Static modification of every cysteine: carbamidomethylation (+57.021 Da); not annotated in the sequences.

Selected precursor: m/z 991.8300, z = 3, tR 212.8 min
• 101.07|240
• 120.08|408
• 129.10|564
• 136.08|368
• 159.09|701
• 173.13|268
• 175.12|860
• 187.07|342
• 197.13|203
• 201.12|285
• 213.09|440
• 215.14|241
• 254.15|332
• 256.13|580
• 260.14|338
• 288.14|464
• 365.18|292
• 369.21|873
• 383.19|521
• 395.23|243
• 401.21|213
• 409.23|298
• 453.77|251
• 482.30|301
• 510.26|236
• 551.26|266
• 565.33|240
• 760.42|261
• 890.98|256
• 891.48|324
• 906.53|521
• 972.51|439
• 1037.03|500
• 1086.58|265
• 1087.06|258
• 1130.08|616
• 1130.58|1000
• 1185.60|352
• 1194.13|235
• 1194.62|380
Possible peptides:
* EGITWQSVEYFNNATIVDLVERPHR [confident, 99%]
Modifications: none
Chemical formula: C133H201N37O41
Monoisotopic mass: 2972.4781 Da
Explained intensity: 66%
Backbone bonds with an ion: 13 of 24
Protein: Unconventional myosin-Ig (MYO1G, B0I1T2)
Residues: 438-462
Precursor neutral mass: 2972.468 Da
Stretches of unproven order: E1-G2, I3-T4, F11-N12, N13-D18, L19-E21, P23-H24
Assignments: 1130.58 [y19^2+ 13C]; 175.12 [y1]; 159.09 [imm(W)]; 1130.08 [y19^2+]; 906.53 [y7]; 383.19 [b4-H2O]; 1037.03 [y17^2+]; 288.14 [internal TW]; 972.51 [y16^2+]; 120.08 [imm(F)]; 136.08 [imm(Y)]; 1185.60 [y20-NH3^2+]; 187.07 [b2]; 260.14 [internal TW-CO]; 891.48 [y15^2+ 13C]; 409.23 [y3]; 1086.58 [y18^2+]; 760.42 [y13^2+]; 890.98 [y15^2+]; 453.77 [y7^2+]; 215.14 [internal IT]; 101.07 [imm(Q)]; 565.33 [y4]; 1194.13 [y20^2+]; 401.21 [b4]; 197.13 [internal IT-H2O]

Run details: The biological material was derived from Homo sapiens. Nuclear protein extraction from stimulated PBMCs, tryptic digestion, LC-MS/MS on a Q Exactive high-resolution mass spectrometer. The sample: material: peripheral blood mononuclear cells; treatment: inflammatory stimulation; extract: nuclear proteins; method: Q Exactive LC-MS/MS. Digested with trypsin. Precursors were fragmented using HCD.